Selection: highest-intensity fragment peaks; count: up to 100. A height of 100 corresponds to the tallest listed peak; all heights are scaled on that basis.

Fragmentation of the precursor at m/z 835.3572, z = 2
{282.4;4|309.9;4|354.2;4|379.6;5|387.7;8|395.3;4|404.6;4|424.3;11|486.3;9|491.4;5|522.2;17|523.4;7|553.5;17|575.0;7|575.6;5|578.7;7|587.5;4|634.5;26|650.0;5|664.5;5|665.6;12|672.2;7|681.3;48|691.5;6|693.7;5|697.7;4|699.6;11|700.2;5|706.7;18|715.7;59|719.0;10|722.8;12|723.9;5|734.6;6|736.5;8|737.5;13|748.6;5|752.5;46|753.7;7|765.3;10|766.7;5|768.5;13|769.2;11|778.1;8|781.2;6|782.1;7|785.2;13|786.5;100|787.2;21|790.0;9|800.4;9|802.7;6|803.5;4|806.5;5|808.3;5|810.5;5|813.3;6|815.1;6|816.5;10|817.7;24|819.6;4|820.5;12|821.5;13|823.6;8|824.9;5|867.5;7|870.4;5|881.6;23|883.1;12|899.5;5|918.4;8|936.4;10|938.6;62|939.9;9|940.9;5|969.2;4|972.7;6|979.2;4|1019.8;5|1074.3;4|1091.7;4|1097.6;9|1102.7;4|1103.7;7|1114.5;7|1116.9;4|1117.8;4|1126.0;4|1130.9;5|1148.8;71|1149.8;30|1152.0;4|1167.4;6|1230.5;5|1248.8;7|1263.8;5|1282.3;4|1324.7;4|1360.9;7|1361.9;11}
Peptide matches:
1) AAS(+79.97)PDPLGESSSSGTAR (confident, 99%)
Chemical formula: C63H105N20O31P | Mass error: +0.4 ppm | Explained intensity: 47% | Residues the ladder does not order: A1-S3, P6-L7, S13-R17
Peak labels: 786.5 is prec-H3PO4 2+ | 1148.8 is y12 | 938.6 is y10 | 715.7 is y15-H3PO4 2+ | 752.5 is y8 | 1149.8 is y12 iso1 | 634.5 is b7-H3PO4 | 881.6 is y9 | 522.2 is b5 | 820.5 is b9-H3PO4 | 665.6 is y7 | 424.3 is b5-H3PO4 | 918.4 is b9 | 1248.8 is b13-H2O | 753.7 is y8 iso1 | 523.4 is b5 iso1 | 1360.9 is y14 | 691.5 is b8-H3PO4 | 734.6 is y8-H2O | 1263.8 is y13 | 491.4 is y5 | 282.4 is a3

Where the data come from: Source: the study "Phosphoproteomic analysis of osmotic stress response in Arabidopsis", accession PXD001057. The sample analysed here came from Arabidopsis thaliana. Sample conditions: strain: Columbia-0; genotype: wild type; time: 10 d growth, 5 min treatment; medium: modified Murashige and Skoog liquid medium with 1% sucrose; extract: soluble fraction, phosphopeptides enriched by TiO2; fraction: SCX fraction 5. The measurements were made on LTQ Orbitrap. Expect fragment mass errors of up to 0.5 m/z.